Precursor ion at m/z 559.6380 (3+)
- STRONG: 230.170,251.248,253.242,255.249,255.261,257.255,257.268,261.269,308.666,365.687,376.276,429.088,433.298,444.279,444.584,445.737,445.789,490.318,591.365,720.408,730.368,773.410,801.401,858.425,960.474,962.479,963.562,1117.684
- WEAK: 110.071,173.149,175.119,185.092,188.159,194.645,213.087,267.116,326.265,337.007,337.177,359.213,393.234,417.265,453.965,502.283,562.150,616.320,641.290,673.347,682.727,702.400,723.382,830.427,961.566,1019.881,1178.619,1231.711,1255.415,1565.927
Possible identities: {"[TMT6plex]-GSAGGGGGAGVETGGK[TMT6plex]": 0.99}
Modified residues: a TMT 6/10/11-plex tag on the N-terminus and a TMT 6/10/11-plex tag on K16
Molecular formula: C63[13C]8H119N19[15N]2O25
Theoretical neutral mass: 1675.8895 Da
Intensity explained: 26%
Bonds covered: 11 of 15
From protein: Aly/REF export factor (A0A3Q2FWZ7)
Residues: 101-116
Taxon: Cyprinodon variegatus
Measured neutral mass: 1675.892 Da
Specificity: one end was not made by the enzyme
Fragment assignments: [(230.170, "whole tag"), (376.276, "y(1)"), (417.265, "a(3)"), (433.298, "y(2)"), (490.318, "y(3)"), (502.283, "b(4)"), (591.365, "y(4)"), (616.320, "b(6)"), (673.347, "b(7)"), (702.400, "y(5)-18"), (720.408, "y(5)"), (730.368, "b(8)"), (773.410, "a(9)"), (801.401, "b(9)"), (830.427, "a(10)"), (858.425, "b(10)")]

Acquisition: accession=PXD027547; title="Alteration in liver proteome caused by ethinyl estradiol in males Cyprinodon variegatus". The sample was sourced from Cyprinodon variegatus. The sample: run type: fraction series; material: liver; sex: male; TMT mix: 5 ethinyl estradiol 100 ng/L pools and 5 solvent control (DMSO) pools; time: 7 days exposure. Proteolytic enzyme: trypsin. Recorded on LTQ Orbitrap Elite.